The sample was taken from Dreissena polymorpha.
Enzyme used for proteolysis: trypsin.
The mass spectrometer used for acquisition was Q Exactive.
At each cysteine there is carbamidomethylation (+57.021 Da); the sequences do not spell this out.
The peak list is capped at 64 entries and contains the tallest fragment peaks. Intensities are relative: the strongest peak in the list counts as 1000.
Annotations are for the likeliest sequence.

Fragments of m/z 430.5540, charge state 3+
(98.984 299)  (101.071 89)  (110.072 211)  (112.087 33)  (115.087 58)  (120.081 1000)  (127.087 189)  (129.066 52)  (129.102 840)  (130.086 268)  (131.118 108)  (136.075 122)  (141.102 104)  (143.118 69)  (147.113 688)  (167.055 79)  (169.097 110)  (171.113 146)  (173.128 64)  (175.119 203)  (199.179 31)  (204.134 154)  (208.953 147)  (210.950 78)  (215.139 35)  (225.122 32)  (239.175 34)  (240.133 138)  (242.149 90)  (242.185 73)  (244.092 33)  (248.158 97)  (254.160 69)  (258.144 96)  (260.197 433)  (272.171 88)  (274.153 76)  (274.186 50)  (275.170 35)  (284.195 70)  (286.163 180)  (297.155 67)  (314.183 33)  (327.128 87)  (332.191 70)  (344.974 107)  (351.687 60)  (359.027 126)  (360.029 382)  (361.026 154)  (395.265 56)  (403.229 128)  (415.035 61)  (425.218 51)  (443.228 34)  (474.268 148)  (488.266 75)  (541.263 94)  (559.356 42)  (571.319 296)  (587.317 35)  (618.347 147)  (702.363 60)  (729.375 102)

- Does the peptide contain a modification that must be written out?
  No.

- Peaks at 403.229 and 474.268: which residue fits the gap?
  A difference of 71.039 is observed; it matches alanine (A), residue mass 71.037.

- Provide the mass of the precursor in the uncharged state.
  1288.640 Da, from (m/z − 1.00728) × 3.

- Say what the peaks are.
  147.113: y1 +K
275.170: y2 +Q
332.191: y3 +G
403.229: y4 +A
474.268: y5 +A
571.319: y6 +P
286.163: y6(2+)
258.144: b2 +EK
129.102: y1-H2O
130.086: y1-NH3
314.183: y3-H2O
240.133: b2-H2O
297.155: b3-H2O
244.092: internal GAD
101.071: Imm-Q
120.081: Imm-F

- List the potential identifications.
  EKGADAFPAAGQK
Assignment confidence: 99%
Lower-ranked matches: nothing close

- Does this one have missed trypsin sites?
  1 missed: after K2.